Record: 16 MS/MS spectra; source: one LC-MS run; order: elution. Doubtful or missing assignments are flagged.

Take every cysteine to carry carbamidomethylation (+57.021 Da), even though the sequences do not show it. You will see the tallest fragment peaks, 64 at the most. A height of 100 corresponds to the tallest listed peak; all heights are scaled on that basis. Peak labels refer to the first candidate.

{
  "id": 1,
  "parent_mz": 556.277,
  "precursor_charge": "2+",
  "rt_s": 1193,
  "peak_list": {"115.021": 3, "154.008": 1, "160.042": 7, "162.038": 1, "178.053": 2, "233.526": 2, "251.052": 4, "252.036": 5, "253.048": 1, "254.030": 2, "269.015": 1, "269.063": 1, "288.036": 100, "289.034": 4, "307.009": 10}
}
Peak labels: no assignments
Best hit: QQLQDSHQK
Probability: 0.60

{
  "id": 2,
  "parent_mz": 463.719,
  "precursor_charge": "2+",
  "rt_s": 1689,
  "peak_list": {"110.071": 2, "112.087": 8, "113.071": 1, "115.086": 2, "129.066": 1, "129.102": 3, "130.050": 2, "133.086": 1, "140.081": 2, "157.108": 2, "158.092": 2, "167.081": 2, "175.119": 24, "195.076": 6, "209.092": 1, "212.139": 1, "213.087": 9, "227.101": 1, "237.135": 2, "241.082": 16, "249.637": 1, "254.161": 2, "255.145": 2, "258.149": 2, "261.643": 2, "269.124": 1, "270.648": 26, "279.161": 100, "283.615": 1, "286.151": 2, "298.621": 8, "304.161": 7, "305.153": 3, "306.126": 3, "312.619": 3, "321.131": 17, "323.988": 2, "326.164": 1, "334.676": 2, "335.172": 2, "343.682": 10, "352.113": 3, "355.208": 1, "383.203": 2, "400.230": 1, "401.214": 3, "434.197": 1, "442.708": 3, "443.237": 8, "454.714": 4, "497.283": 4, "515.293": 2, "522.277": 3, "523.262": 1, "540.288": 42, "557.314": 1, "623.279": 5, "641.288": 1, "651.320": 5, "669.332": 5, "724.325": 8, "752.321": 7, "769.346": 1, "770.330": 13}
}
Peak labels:
y1 +R: 175.119
y2 +E: 304.161
y4 +PR: 557.314
y4^2: 279.161
y5^2 +E: 343.682
b2 +(-17.03)-QE: 241.082
b5 +EPR: 623.279
b6 +E: 752.321
y1-18: 157.108
y1-17: 158.092
y2-18: 286.151
y3-17: 443.237
y4-17: 540.288
y4-17^2: 270.648
y5-17: 669.332
y5-18^2: 334.676
y5-17^2: 335.172
b3-18: 352.113
a2: 213.087
a6: 724.325
prec-18^2: 454.714
int(EP-18): 209.092
int(EP): 227.101
int(PR): 254.161
int(EPR): 383.203
imm(R-17): 112.087
Best hit: (-17.03)-QEEPRER
Probability: 0.85

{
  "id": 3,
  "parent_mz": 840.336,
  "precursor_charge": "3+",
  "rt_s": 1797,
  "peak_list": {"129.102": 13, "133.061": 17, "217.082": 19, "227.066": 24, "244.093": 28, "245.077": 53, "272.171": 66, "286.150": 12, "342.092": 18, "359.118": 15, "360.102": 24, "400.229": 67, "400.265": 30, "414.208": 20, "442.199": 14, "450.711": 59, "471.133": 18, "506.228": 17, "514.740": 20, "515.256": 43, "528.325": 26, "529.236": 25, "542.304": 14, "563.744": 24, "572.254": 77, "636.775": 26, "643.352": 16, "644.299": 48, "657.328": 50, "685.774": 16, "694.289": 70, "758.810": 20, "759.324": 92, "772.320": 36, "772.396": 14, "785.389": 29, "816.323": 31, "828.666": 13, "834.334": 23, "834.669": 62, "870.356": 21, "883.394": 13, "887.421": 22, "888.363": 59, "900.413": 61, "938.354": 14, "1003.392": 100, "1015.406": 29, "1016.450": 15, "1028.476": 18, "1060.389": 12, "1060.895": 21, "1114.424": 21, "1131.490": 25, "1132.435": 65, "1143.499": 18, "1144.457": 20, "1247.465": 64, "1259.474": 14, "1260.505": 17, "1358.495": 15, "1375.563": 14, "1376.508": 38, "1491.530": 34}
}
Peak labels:
y3 +PRK: 400.265
y4 +Q: 528.325
y5 +D: 643.352
y6 +E: 772.396
y7 +D: 887.421
y9 +DE: 1131.490
y11 +DE: 1375.563
b2 +RE: 286.150
b3 +Q: 414.208
b4 +D: 529.236
b6 +QD: 772.320
b8 +QD: 1015.406
b9 +E: 1144.457
b10 +D: 1259.474
y1-18: 129.102
prec-18^3: 834.334
prec-17^3: 834.669
int(DED-18): 342.092
int(DQD): 359.118
int(DED): 360.102
Best hit: REQDQDQDEDEDEDEDQPRK
Probability: 0.99

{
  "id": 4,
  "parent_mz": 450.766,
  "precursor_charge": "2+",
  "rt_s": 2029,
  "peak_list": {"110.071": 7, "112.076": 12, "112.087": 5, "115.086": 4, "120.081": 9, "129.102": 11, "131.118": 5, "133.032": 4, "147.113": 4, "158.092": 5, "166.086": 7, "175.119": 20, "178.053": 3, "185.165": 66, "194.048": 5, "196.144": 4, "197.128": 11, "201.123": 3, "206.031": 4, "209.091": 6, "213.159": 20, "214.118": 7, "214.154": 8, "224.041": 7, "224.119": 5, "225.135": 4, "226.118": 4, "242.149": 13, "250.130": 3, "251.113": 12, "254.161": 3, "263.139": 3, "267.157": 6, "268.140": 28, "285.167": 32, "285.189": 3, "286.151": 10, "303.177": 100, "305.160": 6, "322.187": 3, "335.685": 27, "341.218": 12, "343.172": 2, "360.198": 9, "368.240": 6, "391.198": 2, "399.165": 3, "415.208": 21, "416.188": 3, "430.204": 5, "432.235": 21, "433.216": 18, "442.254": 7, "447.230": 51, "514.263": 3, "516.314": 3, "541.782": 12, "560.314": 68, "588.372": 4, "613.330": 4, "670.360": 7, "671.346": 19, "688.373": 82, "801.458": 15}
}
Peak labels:
y1 +R: 175.119
y2 +Q: 303.177
y3 +G: 360.198
y4 +S: 447.230
y4^2: 224.119
y5 +I: 560.314
y6 +Q: 688.373
y7 +L: 801.458
b2 +VL: 213.159
b3 +Q: 341.218
y1-17: 158.092
y2-18: 285.167
y2-17: 286.151
y3-17: 343.172
y4-17: 430.204
y6-18: 670.360
y6-17: 671.346
y6-18^2: 335.685
a2: 185.165
prec-17^2: 442.254
int(IS): 201.123
int(LQ-28): 214.154
int(LQ): 242.149
imm(R-17): 112.087
Best hit: VLQISGQR
Probability: 0.99

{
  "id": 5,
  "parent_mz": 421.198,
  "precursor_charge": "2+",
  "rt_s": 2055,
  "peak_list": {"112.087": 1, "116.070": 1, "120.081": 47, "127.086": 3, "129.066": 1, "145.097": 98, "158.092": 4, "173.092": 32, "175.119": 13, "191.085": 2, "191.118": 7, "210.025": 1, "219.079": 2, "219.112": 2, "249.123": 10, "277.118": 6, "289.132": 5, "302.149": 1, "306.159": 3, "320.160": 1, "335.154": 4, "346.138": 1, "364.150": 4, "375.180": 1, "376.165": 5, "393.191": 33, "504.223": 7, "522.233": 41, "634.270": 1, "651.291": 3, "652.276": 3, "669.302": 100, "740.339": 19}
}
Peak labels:
y1 +R: 175.119
y2 +M: 306.159
y3 +S: 393.191
y4 +E: 522.233
y5 +F: 669.302
y5^2: 335.154
y6 +A: 740.339
b2 +TA: 173.092
b3 +F: 320.160
y1-17: 158.092
y2-17: 289.132
y3-18: 375.180
y3-17: 376.165
y4-18: 504.223
y5-18: 651.291
y5-17: 652.276
b3-18: 302.149
a2: 145.097
int(SM-28): 191.085
int(AF-28): 191.118
int(SM): 219.079
int(AF): 219.112
int(FE-28): 249.123
int(FE): 277.118
int(FES-18): 346.138
int(FES): 364.150
imm(R-17): 112.087
imm(F): 120.081
Best hit: TAFESMR
Probability: 0.99

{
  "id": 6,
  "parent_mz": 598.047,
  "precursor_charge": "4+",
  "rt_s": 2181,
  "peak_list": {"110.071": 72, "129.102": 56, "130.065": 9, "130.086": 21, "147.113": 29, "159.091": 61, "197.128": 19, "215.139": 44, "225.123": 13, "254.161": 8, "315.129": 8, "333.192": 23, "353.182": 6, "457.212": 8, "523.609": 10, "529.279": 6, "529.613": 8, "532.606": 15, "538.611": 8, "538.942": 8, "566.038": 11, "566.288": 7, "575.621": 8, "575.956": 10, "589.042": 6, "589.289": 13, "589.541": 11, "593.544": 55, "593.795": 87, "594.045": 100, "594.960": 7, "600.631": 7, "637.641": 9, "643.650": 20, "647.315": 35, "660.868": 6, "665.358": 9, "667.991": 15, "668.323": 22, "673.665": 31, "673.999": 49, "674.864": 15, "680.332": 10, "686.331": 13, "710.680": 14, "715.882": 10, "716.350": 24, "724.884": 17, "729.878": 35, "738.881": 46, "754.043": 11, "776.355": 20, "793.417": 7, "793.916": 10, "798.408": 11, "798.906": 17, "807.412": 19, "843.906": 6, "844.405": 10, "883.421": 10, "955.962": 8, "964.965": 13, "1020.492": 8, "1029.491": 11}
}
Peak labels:
y1 +K: 147.113
y2 +W: 333.192
y5 +GEQ: 647.315
y6 +E: 776.355
y7^2 +H: 457.212
y14^2: 883.421
y16^3 +PR: 673.665
y17^3 +Q: 716.350
y18^3 +L: 754.043
b12^2: 738.881
b13^2 +H: 807.412
b13^3: 538.611
b15^3 +EG: 600.631
b16^2 +E: 964.965
b16^3: 643.650
b17^3 +Q: 686.331
y1-18: 129.102
y1-17: 130.086
b2-18: 225.123
b3-18: 353.182
b11-18^2: 665.358
b12-18^2: 729.878
b13-18^2: 798.408
b13-17^2: 798.906
b16-18^2: 955.962
b17-17^2: 1020.492
a2: 215.139
prec-18^4: 593.544
prec-17^4: 593.795
int(PR): 254.161
int(GEQ): 315.129
imm(H): 110.071
imm(W): 159.091
b13^3 isotope: 538.942
prec-17^4 isotope: 594.045
y16^3 isotope: 673.999
Best hit: ELQPRPFPRPEEHEGEQWK
Probability: 0.99

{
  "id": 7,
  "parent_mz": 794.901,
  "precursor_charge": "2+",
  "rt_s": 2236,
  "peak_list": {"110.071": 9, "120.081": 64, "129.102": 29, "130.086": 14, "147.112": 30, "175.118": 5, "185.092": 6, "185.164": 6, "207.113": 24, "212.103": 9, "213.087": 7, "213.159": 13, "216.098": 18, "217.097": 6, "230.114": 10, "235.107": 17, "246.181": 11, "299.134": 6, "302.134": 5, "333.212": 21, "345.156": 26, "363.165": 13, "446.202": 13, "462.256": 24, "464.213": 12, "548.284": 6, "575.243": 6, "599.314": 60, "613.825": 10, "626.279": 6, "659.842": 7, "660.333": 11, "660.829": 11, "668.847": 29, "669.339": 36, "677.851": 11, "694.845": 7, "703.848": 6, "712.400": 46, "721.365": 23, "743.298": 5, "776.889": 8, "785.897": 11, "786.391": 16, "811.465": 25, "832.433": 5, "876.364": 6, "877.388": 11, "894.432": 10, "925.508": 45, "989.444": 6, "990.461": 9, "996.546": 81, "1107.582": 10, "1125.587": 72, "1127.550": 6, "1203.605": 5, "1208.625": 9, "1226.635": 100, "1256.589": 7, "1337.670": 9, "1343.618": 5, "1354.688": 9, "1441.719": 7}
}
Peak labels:
y1 +K: 147.112
y2 +V: 246.181
y3 +S: 333.212
y4 +E: 462.256
y5 +H: 599.314
y6 +L: 712.400
y7 +V: 811.465
y8 +N: 925.508
y9 +A: 996.546
y10 +E: 1125.587
y11 +T: 1226.635
y11^2: 613.825
y12 +Q: 1354.688
y12^2: 677.851
y13 +S: 1441.719
y13^2: 721.365
b2 +FS: 235.107
b3 +Q: 363.165
b4 +T: 464.213
b10: 1127.550
b11 +E: 1256.589
b12 +S: 1343.618
y1-18: 129.102
y1-17: 130.086
y10-18: 1107.582
y11-18: 1208.625
y12-17: 1337.670
y12-18^2: 668.847
y12-17^2: 669.339
b2-18: 217.097
b3-18: 345.156
b4-18: 446.202
b5-18: 575.243
a2: 207.113
prec-18^2: 785.897
prec-17^2: 786.391
int(VL-28): 185.164
int(QT-18): 212.103
int(VL): 213.159
int(SQ): 216.098
int(QT): 230.114
int(TEA): 302.134
imm(H): 110.071
imm(F): 120.081
Best hit: FSQTEANVLHESVK
Probability: 0.99

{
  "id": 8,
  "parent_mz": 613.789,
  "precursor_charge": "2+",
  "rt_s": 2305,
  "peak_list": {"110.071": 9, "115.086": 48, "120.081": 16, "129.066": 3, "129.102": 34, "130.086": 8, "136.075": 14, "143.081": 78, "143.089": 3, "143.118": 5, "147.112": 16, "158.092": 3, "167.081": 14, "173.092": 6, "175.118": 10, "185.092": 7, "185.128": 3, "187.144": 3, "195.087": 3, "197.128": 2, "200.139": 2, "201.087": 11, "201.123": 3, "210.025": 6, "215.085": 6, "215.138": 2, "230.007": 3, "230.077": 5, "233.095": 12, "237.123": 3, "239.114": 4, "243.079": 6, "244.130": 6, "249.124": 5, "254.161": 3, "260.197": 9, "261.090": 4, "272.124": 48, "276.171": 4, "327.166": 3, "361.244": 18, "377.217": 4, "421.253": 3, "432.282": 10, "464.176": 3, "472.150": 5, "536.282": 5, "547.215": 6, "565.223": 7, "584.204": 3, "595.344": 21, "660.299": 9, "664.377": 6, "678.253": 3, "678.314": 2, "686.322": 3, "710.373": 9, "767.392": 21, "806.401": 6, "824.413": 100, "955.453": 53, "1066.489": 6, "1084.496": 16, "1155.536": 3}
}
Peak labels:
y1 +K: 147.112
y2 +I: 260.197
y3 +T: 361.244
y4 +A: 432.282
y5 +Y: 595.344
y6 +D: 710.373
y7 +G: 767.392
y8 +G: 824.413
y9 +M: 955.453
y10 +E: 1084.496
y11 +A: 1155.536
b2 +AA: 143.081
b3 +E: 272.124
y1-18: 129.102
y1-17: 130.086
y8-18: 806.401
y10-18: 1066.489
a2: 115.086
a3: 244.130
int(AT): 173.092
int(TI-28): 187.144
int(TI-18): 197.128
int(AE): 201.087
int(TI): 215.138
int(GGD): 230.077
int(EM-28): 233.095
int(EM-18): 243.079
int(EM): 261.090
imm(Y): 136.075
Best hit: AAEMGGDYATIK
Probability: 0.99

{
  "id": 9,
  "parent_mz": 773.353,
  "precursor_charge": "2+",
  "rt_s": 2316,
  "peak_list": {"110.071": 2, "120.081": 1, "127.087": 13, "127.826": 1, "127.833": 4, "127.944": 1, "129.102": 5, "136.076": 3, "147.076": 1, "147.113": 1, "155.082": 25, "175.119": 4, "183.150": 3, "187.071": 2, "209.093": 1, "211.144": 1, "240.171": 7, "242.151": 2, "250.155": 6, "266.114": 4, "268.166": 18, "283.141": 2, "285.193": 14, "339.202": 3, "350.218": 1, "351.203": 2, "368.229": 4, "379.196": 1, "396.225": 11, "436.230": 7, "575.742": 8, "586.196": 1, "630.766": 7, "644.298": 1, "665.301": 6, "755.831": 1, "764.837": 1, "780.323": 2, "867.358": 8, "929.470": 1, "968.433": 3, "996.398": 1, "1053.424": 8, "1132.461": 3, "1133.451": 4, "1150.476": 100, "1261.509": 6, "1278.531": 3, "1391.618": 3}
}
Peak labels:
y1 +R: 175.119
y3 +NF: 436.230
y5 +ND: 665.301
y6 +D: 780.323
y7 +S: 867.358
y8 +E: 996.398
y9 +G: 1053.424
y10 +P: 1150.476
y10^2: 575.742
y11 +Q: 1278.531
y12 +L: 1391.618
b2 +GP: 155.082
b3 +L: 268.166
b4 +Q: 396.225
y10-18: 1132.461
y10-17: 1133.451
y11-17: 1261.509
y11-18^2: 630.766
b3-18: 250.155
b4-17: 379.196
a2: 127.087
a3: 240.171
a4: 368.229
prec-17^2: 764.837
int(PL-28): 183.150
int(GE): 187.071
int(PL): 211.144
int(LQ): 242.151
int(QPG): 283.141
int(PLQ): 339.202
imm(F): 120.081
Best hit: GPLQPGESDNDNFR
Probability: 0.90

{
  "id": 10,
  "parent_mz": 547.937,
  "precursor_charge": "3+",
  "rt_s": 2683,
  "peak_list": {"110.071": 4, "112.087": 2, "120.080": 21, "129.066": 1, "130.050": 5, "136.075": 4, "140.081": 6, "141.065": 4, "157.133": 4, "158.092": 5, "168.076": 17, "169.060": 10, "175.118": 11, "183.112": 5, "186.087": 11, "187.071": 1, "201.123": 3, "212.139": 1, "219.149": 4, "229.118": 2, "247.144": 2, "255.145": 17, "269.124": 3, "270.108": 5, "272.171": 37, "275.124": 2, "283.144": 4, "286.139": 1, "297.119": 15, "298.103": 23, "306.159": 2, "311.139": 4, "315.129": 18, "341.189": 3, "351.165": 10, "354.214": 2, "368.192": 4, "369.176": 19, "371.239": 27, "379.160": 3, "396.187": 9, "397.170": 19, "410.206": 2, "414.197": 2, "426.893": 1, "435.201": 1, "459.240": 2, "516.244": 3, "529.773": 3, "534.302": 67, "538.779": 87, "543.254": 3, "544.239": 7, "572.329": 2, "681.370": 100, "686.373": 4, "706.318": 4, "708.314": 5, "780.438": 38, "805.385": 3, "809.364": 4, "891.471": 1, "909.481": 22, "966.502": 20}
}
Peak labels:
y1 +R: 175.118
y2 +M: 306.159
y3 +E: 435.201
y5 +CL: 708.314
y6 +T: 809.364
b2 +HH: 275.124
b5 +AIL: 572.329
b6 +N: 686.373
y1-17: 158.092
imm(H): 110.071
imm(R-17): 112.087
imm(F): 120.080
Best hit: HHAILNFTCLEMR
Probability: 0.90
Looks chimeric with: QGEVFYVPR (2+), giving b2 186.087, y2 272.171, b3 315.129, y3 371.239, b4 414.197, y4 534.302, y5 681.370, y6 780.438, y7 909.481, y8 966.502

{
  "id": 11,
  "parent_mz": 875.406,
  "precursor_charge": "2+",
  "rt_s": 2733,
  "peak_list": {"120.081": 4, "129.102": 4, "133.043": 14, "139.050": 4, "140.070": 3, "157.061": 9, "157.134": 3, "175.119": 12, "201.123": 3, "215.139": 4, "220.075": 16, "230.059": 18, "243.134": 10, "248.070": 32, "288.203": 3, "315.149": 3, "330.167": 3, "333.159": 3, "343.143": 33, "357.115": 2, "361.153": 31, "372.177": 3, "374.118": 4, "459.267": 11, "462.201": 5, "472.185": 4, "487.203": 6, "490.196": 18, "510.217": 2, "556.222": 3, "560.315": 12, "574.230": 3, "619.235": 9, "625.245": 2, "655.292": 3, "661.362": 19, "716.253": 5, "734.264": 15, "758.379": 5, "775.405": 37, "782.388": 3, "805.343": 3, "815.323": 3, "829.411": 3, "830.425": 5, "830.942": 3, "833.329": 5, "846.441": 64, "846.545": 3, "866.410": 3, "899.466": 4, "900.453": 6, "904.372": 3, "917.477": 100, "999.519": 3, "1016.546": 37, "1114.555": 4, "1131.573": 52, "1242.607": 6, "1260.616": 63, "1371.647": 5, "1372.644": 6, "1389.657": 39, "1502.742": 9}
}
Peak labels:
y1 +R: 175.119
y2 +L: 288.203
y4 +GN: 459.267
y5 +T: 560.315
y6 +T: 661.362
y7 +N: 775.405
y8 +A: 846.441
y9 +A: 917.477
y10 +V: 1016.546
y11 +D: 1131.573
y12 +E: 1260.616
y13 +E: 1389.657
y14 +L: 1502.742
b2 +CS: 248.070
b3 +L: 361.153
b4 +E: 490.196
b5 +E: 619.235
b6 +D: 734.264
b7 +V: 833.329
b8 +A: 904.372
y7-17: 758.379
y8-17: 829.411
y9-18: 899.466
y9-17: 900.453
y10-17: 999.519
y11-17: 1114.555
y12-18: 1242.607
y13-18: 1371.647
y13-17: 1372.644
b2-18: 230.059
b3-18: 343.143
b4-18: 472.185
b6-18: 716.253
b7-18: 815.323
a1: 133.043
a2: 220.075
a3: 333.159
a4: 462.201
a7: 805.343
int(SL): 201.123
int(LE-28): 215.139
int(LE): 243.134
int(SLE): 330.167
int(LEE): 372.177
int(EED): 374.118
int(LEED): 487.203
Best hit: CSLEEDVAANTTGNLR
Probability: 0.99

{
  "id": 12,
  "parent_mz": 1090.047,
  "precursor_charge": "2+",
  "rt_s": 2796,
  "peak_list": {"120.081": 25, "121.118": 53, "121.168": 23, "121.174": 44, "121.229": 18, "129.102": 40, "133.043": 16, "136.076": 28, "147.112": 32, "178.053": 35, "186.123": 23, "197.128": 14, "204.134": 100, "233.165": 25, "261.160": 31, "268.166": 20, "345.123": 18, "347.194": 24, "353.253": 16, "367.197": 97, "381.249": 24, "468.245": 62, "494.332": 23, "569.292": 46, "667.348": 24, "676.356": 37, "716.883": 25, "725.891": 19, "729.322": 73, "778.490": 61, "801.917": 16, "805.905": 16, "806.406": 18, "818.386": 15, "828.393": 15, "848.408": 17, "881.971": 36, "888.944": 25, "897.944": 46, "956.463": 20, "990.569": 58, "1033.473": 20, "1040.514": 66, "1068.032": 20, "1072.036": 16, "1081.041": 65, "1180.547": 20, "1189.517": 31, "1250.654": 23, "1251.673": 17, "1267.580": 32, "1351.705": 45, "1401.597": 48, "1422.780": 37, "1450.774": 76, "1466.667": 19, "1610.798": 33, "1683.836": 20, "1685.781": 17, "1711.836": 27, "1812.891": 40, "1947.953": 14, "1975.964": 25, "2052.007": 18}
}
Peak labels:
y1 +K: 147.112
y2 +G: 204.134
y3 +Y: 367.197
y4 +T: 468.245
y5 +T: 569.292
y6 +C: 729.322
y7 +V: 828.393
y10 +MET: 1189.517
y12 +PD: 1401.597
y14 +QR: 1685.781
y16^2 +LI: 956.463
y18^2 +PA: 1040.514
b2 +VP: 197.128
b3 +A: 268.166
b4 +L: 381.249
b5 +I: 494.332
b7 +QR: 778.490
b9 +PD: 990.569
b11 +ME: 1250.654
b12 +T: 1351.705
b12^2: 676.356
b13 +V: 1450.774
b13^2: 725.891
b14 +C: 1610.798
b14^2: 805.905
b15 +T: 1711.836
b16 +T: 1812.891
b17 +Y: 1975.964
y1-18: 129.102
y2-18: 186.123
b12-18^2: 667.348
b13-18^2: 716.883
b16-18^2: 897.944
a4: 353.253
a13: 1422.780
a17: 1947.953
prec-18^2: 1081.041
imm(C(cam)): 133.043
imm(Y): 136.076
b14^2 isotope: 806.406
Best hit: VPALIQRPDMETVCTTYGK
Probability: 0.99

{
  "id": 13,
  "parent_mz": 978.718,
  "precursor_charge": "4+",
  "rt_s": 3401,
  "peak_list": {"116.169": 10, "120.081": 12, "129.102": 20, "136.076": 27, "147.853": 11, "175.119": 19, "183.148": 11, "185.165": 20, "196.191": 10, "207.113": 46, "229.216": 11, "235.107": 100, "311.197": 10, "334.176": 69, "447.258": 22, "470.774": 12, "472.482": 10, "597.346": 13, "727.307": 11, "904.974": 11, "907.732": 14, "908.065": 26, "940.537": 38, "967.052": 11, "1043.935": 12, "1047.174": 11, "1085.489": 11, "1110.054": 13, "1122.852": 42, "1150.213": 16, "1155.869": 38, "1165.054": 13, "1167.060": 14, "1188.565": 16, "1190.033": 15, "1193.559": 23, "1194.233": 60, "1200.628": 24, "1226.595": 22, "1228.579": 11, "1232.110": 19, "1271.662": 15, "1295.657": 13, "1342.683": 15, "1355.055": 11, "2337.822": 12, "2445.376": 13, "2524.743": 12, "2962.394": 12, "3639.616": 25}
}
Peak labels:
y1 +R: 175.119
y3^2 +TH: 207.113
y5 +IA: 597.346
y8 +PFV: 940.537
y8^2: 470.774
y10 +ME: 1200.628
y11 +A: 1271.662
y12 +A: 1342.683
y22^2: 1295.657
y28^3: 1122.852
y29^3 +V: 1155.869
y30^3 +I: 1193.559
y31^3 +V: 1226.595
b2 +AY: 235.107
b3 +V: 334.176
b4 +I: 447.258
imm(F): 120.081
imm(Y): 136.076
Best hit: AYVIVNDSCYHQLMSHWLNTHAAMEPFVIATHR
Probability: 0.90

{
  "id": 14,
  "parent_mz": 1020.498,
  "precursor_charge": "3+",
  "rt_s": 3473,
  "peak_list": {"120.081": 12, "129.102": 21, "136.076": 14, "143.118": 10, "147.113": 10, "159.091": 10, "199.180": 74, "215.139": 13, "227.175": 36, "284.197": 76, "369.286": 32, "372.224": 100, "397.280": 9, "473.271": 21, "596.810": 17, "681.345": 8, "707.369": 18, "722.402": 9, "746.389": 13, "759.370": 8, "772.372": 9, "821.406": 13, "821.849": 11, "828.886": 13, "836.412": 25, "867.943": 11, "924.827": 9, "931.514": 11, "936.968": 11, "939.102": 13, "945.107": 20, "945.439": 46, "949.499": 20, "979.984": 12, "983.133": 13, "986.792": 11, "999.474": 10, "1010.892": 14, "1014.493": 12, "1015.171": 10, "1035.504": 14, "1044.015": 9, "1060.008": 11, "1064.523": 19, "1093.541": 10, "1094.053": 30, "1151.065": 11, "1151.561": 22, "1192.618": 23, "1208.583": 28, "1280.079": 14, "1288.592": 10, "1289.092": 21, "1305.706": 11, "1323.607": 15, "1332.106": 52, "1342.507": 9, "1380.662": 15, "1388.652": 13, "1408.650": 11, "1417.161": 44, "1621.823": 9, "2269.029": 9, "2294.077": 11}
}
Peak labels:
y1 +K: 147.113
y4 +PGA: 372.224
y5 +T: 473.271
y7 +AY: 707.369
y8 +E: 836.412
y9 +I: 949.499
y10 +D: 1064.523
y11 +K: 1192.618
y11^2: 596.810
y12 +I: 1305.706
y13^2 +W: 746.389
y15^2 +NE: 867.943
y17^2 +SH: 979.984
y18^2 +Q: 1044.015
y19^2 +V: 1093.541
y20^2 +D: 1151.065
y21^2 +D: 1208.583
y22^2 +C: 1288.592
y23^2 +S: 1332.106
y24^2 +L: 1388.652
y25^2 +G: 1417.161
y25^3: 945.107
b2 +LL: 227.175
b3 +G: 284.197
b4 +L: 397.280
b7 +SCD: 759.370
y1-18: 129.102
y18-17^2: 1035.504
y22-17^2: 1280.079
y25-17^2: 1408.650
a2: 199.180
a4: 369.286
prec-18^3: 1014.493
imm(Y): 136.076
imm(W): 159.091
y25^3 isotope: 945.439
y20^2 isotope: 1151.561
y22^2 isotope: 1289.092
Best hit: LLGLSCDDVQSHNEWIKDIEAYTPGAK
Probability: 0.99

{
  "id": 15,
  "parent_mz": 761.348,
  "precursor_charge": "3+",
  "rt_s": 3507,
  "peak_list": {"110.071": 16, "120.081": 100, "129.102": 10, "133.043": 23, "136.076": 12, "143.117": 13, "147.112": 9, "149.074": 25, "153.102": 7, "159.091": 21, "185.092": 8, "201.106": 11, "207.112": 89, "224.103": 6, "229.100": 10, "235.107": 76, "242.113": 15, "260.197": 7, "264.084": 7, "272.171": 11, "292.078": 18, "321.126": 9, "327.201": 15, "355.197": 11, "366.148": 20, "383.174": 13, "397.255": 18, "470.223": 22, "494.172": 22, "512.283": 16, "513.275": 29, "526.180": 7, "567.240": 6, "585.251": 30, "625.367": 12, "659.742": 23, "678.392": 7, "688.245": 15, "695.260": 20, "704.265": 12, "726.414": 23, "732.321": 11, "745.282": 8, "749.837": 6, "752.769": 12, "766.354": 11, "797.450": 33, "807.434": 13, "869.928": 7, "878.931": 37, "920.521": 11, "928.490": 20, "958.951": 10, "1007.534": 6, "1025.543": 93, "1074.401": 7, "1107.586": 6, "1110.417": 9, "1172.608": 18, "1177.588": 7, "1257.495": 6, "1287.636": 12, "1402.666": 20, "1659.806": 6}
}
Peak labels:
y1 +K: 147.112
y2 +I: 260.197
y3 +H: 397.255
y4 +D: 512.283
y5 +I: 625.367
y6 +T: 726.414
y7 +A: 797.450
y8 +M: 928.490
y9 +P: 1025.543
y9^2: 513.275
y10 +F: 1172.608
y11 +D: 1287.636
y12 +D: 1402.666
y15 +SGI: 1659.806
y16^2 +P: 878.931
y17^2 +C: 958.951
b2 +SF: 235.107
b3 +M: 366.148
b4 +C: 526.180
b10: 1110.417
b11 +F: 1257.495
y1-18: 129.102
y6-17^2: 355.197
y9-18: 1007.534
y16-18^2: 869.928
a2: 207.112
int(PS): 185.092
int(PM-28): 201.106
int(PSG-18): 224.103
int(PM): 229.100
int(PSG): 242.113
int(MC-28): 264.084
int(MC): 292.078
int(PSGID): 470.223
int(PSGIDD): 585.251
imm(H): 110.071
imm(F): 120.081
imm(C(cam)): 133.043
Best hit: SFMCPSGIDDFPMATIDHIK
Probability: 0.99

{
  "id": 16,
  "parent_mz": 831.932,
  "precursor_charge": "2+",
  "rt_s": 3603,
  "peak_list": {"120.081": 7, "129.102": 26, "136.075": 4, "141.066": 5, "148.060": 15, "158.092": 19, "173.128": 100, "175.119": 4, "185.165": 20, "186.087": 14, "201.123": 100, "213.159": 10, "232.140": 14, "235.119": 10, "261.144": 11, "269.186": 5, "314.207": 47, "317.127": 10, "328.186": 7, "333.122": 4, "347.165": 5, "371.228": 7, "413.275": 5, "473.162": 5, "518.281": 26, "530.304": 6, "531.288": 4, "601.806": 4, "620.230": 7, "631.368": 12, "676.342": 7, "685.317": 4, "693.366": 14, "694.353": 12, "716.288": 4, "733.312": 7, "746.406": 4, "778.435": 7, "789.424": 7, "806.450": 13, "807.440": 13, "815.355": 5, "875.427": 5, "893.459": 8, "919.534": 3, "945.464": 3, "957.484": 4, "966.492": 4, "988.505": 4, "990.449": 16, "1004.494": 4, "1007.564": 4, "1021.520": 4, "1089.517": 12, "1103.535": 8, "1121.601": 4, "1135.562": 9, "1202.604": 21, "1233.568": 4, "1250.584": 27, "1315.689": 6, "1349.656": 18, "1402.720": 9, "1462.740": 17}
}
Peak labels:
y1 +E: 148.060
y2 +L: 261.144
y4 +KE: 518.281
y5 +L: 631.368
y6 +F: 778.435
y7 +D: 893.459
y8 +Q: 1021.520
y9 +N: 1135.562
y10 +D: 1250.584
y11 +V: 1349.656
y12 +L: 1462.740
b2 +TV: 201.123
b3 +L: 314.207
b4 +V: 413.275
b12: 1402.720
y8-17: 1004.494
y10-17: 1233.568
a2: 173.128
int(VL-28): 185.165
int(VL): 213.159
int(LVD): 328.186
int(LKE): 371.228
int(DNQD): 473.162
imm(F): 120.081
Best hit: TVLVDNQDFLKELE
Probability: 0.99
Looks chimeric with: NAM(+15.99)FVPHYTLNANSIIYALNGR (3+), giving y1 175.119, b2 186.087, y2 232.140, b3 333.122, y5 530.304, y6 693.366, y7 806.450, y8 919.534

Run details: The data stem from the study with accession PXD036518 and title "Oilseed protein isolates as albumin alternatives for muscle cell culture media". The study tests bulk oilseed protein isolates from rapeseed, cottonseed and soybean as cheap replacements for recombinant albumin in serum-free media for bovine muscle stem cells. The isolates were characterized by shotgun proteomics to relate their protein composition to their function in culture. Conditions of this sample: organism: Glycine max; material: soybean protein isolate; extract: alkaline extraction, acid precipitation, soluble at pH 7.2, ultrafiltration 3 kDa. Proteins were cut into peptides with trypsin. These are HCD spectra acquired on Orbitrap Exploris 480.